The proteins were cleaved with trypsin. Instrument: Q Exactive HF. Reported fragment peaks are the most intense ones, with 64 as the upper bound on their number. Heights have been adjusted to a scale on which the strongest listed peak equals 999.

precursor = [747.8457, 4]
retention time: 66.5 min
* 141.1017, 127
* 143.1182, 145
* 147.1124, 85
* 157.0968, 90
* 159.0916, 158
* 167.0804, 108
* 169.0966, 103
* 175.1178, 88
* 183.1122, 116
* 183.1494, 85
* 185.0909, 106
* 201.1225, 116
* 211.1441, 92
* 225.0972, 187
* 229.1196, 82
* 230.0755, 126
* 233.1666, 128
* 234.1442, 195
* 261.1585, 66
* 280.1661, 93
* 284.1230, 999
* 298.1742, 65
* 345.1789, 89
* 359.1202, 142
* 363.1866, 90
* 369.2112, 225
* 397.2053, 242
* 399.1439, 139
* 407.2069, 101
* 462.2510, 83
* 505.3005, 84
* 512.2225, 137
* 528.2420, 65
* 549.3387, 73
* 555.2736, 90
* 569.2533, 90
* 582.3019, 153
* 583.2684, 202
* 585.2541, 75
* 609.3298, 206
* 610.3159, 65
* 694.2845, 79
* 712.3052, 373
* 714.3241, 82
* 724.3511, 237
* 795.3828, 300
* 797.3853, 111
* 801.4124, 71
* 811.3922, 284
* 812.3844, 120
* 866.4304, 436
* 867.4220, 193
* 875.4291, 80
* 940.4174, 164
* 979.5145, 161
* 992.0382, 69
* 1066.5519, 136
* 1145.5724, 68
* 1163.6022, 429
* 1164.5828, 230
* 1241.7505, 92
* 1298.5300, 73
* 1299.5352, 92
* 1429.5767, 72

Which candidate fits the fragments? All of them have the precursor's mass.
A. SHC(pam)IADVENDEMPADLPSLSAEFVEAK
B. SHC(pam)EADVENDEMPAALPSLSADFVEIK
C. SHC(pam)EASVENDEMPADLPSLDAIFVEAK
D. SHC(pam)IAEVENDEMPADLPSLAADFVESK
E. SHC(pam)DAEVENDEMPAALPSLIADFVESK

Selected: D, SHC(pam)IAEVENDEMPADLPSLAADFVESK. Compare the matched b and y ions: 6 for A, 3 for B, 3 for C, 22 for D and 9 for E.

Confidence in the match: 90%
Peak labels: 147.1124: y1; 234.1442: y2; 363.1866: y3; 462.2510: y4; 609.3298: y5; 724.3511: y6; 795.3828: y7; 866.4304: y8; 979.5145: y9; 1066.5519: y10; 1163.6022: y11; 582.3019: y11++; 225.0972: b2; 399.1439: b3; 512.2225: b4; 583.2684: b5; 712.3052: b6; 811.3922: b7; 940.4174: b8; 585.2541: b10++; 1298.5300: b11; 1429.5767: b12; 345.1789: y3-H2O; 1145.5724: y11-H2O; 694.2845: b6-H2O; 555.2736: a5; 141.1017: int(PA-CO); 157.0968: int(PS-CO); 167.0804: int(PS-H2O); 169.0966: int(PA); 183.1122: int(SL-H2O); 183.1494: int(LP-CO); 185.0909: int(PS); 201.1225: int(SL); 211.1441: int(LP); 229.1196: int(EV); 230.0755: int(ND); 280.1661: int(LPS-H2O); 284.1230: int(PAD); 298.1742: int(LPS); 359.1202: int(END); 369.2112: int(PSLA); 397.2053: int(PADL); 1299.5352: b11 iso1